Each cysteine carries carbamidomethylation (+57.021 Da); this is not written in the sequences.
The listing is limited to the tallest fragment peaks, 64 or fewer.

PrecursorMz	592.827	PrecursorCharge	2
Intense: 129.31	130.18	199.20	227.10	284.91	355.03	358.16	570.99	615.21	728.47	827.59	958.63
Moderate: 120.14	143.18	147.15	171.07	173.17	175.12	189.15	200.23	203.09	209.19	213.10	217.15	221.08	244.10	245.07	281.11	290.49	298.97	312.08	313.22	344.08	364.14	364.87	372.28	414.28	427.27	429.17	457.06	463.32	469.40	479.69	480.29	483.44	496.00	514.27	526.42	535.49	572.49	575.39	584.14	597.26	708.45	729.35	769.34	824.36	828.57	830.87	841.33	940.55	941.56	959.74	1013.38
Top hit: ILMVLTSHDR
Reliability: 99%
PTMs: none
Calculated mass: 1183.6383 Da
Share of listed intensity explained: 46%
Backbone bonds with an ion: 7 of 9
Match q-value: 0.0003
Measured neutral mass: 1183.639 Da
Residues whose order the peaks leave open: H8-D9
Fragment ions: 175.12 = y1, 427.27 = y3, 514.27 = y4, 615.21 = y5, 728.47 = y6, 364.87 = y6^2, 827.59 = y7, 414.28 = y7^2, 958.63 = y8, 479.69 = y8^2, 227.10 = b2, 358.16 = b3, 457.06 = b4, 597.26 = y5-H2O, 209.19 = b2-H2O, 199.20 = a2, 429.17 = a4, 729.35 = y6+i, 828.57 = y7+i, 959.74 = y8+i

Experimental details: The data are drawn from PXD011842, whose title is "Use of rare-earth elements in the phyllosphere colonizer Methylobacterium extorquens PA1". The sample comes from Methylorubrum extorquens PA1. Conditions of this sample: strain: PA1; material: bacterial cells. Digestion was done with trypsin. These are HCD spectra acquired on Orbitrap Fusion. Fragments were measured at unit resolution, so match them within 0.5 m/z.